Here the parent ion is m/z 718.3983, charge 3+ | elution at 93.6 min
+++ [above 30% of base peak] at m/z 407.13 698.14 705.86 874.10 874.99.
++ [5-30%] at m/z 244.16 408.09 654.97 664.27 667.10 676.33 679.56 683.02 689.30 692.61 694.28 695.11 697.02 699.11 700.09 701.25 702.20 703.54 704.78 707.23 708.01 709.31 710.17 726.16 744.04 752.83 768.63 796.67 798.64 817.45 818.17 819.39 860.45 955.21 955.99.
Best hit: [+57.0215]-VRLGLIPEEFFQFLYPK (very low)
Identified fragments: 244.16 -> y2, 407.13 -> y3, 408.09 -> y3 isotope, 709.31 -> b6, 744.04 -> b12^2, 817.45 -> b13^2, 874.10 -> b14^2, 955.99 -> b15^2

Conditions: Experimental condition: material: liver. Digestion of the proteins employed trypsin. Fragmentation | CID. Fragment tolerance: 0.5 m/z.